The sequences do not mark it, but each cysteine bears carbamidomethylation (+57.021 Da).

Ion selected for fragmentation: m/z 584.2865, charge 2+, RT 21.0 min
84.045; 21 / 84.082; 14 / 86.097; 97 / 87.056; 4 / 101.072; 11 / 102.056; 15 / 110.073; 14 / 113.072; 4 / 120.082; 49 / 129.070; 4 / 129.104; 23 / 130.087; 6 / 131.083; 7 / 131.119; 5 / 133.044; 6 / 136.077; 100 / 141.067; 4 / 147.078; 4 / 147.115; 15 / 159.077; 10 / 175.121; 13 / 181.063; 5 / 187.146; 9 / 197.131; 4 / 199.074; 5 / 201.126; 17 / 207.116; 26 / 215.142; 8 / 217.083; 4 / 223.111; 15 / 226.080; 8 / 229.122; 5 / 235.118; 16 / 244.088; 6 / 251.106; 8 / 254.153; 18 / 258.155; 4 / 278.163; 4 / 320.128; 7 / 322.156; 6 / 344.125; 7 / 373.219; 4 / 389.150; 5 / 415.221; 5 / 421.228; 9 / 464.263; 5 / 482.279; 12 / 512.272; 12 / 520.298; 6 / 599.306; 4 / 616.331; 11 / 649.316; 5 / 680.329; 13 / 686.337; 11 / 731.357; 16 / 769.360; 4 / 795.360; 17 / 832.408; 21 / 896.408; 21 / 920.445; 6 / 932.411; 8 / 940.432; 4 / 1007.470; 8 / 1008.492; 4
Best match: GTLTDCVVM(+15.99)R (almost certain)
Mods: oxidation on M9; Formula: C46H82N14O17S2; Theoretical neutral mass: 1166.5424 Da; Error: +13.7 ppm; Precursor neutral mass: 1166.558 Da; Peptide ends: one end was not made by the enzyme; Stretches of unproven order: G1-T2
Fragment assignments: 86.097 L/I immonium; 896.408 y7; 832.408 y7-CH4SO; 254.153 b3-H2O; 795.360 y6; 731.357 y6-CH4SO; 175.121 y1; 680.329 y5; 616.331 y5-CH4SO; 159.077 b2; 421.228 y3; 131.083 a2; 322.156 y2; 520.298 y4; 133.044 C(cam) immonium; 141.067 b2-H2O

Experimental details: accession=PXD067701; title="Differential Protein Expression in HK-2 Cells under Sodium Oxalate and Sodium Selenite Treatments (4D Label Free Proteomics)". The sample was taken from Homo sapiens. Human proximal tubular HK-2 cells were exposed to sodium oxalate (with sodium selenite also studied) to investigate oxalate-induced injury and ferroptosis by label-free proteomics. These runs hold untreated HK-2 cells and sodium oxalate-treated cells, three replicates each. Experimental condition: strain: HK-2; material: cells. The proteins had been digested by trypsin. Instrument = Q Exactive; fragmentation = HCD.